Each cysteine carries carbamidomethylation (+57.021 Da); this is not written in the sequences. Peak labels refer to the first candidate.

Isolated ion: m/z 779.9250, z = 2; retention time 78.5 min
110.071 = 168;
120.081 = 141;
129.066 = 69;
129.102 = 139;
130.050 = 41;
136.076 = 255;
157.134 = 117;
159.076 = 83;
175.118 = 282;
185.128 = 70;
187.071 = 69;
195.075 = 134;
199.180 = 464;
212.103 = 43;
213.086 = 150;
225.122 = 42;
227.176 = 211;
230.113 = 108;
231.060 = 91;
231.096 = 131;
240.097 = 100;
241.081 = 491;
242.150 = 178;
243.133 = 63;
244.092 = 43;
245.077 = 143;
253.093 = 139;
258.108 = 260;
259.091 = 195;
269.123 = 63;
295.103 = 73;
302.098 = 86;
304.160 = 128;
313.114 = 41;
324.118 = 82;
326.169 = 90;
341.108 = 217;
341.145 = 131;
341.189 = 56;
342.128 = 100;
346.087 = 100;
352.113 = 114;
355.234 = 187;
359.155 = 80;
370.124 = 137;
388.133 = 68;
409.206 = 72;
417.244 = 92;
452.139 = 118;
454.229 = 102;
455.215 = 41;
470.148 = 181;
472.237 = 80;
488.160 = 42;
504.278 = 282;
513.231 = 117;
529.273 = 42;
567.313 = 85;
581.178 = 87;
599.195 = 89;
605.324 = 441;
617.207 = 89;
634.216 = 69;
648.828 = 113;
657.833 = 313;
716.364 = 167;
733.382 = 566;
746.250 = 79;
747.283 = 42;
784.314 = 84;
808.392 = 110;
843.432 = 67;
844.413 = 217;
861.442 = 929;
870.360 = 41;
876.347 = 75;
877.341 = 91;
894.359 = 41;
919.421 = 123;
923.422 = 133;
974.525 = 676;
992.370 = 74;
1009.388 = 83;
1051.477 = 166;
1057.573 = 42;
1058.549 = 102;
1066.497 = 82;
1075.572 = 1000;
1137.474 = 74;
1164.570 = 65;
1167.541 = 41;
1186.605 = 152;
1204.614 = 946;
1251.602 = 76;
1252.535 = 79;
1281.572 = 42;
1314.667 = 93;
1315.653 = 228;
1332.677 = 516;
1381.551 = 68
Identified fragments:
1075.572  y9
1204.614  y10
861.442  y7
974.525  y8
733.382  y6
1332.677  y11
199.180  a2
605.324  y5
657.833  y11-H2O++
504.278  y4
175.118  y1
258.108  QE internal
1315.653  y11-NH3
844.413  y7-NH3
227.176  b2
355.234  b3
242.150  LQ internal
1186.605  y10-H2O
213.086  ET-H2O internal
231.096  ET internal
341.145  QET-H2O internal
304.160  y2
230.113  QT internal
1058.549  y9-NH3
240.097  QE-H2O internal
1314.667  y11-H2O
417.244  y3
567.313  b5-H2O
472.237  LQET internal
359.155  QET internal
843.432  y7-H2O
243.133  LE internal
212.103  QT-H2O internal
225.122  LE-H2O internal
Assignment: LLQETLQQTSLER [99%]
PTMs: none | Formula: C66H115N19O24 | Monoisotopic mass: 1557.8362 Da | Bonds covered: 11 of 12 | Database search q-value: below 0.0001 | Taxon: Mytilus edulis | Order taken from the database: none

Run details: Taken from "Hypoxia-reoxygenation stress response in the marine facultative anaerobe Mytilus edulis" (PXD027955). In terms of species, the sample is from Mytilus edulis. Sample details: material: digestive gland mitochondria; extract: phosphoprotein enrichment; treatment: hypoxia-reoxygenation (10 min anoxia, 15 min reoxygenation). Proteolysis was carried out with trypsin. Spectra from Q Exactive.